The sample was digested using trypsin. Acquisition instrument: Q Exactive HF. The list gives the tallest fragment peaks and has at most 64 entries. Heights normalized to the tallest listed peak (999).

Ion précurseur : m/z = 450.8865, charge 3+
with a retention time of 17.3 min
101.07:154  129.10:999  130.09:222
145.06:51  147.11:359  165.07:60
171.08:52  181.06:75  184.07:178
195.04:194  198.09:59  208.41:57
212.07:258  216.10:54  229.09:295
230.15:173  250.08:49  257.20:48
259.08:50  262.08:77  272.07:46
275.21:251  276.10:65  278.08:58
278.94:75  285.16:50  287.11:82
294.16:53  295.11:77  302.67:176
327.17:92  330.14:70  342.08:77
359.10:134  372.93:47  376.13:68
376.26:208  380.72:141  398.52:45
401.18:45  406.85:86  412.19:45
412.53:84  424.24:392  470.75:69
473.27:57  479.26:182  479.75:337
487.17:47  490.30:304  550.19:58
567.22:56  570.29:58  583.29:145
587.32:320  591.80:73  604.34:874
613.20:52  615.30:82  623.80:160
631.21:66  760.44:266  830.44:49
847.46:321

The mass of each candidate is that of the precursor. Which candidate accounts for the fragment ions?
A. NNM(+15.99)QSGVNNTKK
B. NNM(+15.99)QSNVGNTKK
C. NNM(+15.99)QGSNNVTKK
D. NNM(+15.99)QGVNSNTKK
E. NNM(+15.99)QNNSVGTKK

Option A: NNM(+15.99)QSGVNNTKK. Matched b and y ions by option: 12 for A, 10 for B, 7 for C, 8 for D and 7 for E.

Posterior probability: 99%
Peak annotations: {"y1": 147.11, "y2": 275.21, "y3": 376.26, "y4": 490.30, "y5": 604.34, "y5++": 302.67, "y7": 760.44, "y7++": 380.72, "y8": 847.46, "y8++": 424.24, "b2": 229.09, "b3": 376.13, "y1-H2O": 129.10, "y1-NH3": 130.09, "y2-H2O": 257.20, "y4-NH3": 473.27, "y5-NH3": 587.32, "y5-NH3++": 294.16, "y8-NH3": 830.44, "y9-H2O++": 479.26, "y9-NH3++": 479.75, "b2-NH3": 212.07, "b3-NH3": 359.10, "b4-NH3": 487.17, "b6-NH3": 631.21, "internal-SG": 145.06, "internal-QS-H2O": 198.09, "internal-QS": 216.10, "internal-TK": 230.15, "internal-NM(+15.99)": 262.08, "internal-M(+15.99)Q": 276.10, "internal-NNT": 330.14, "imm Q": 101.07}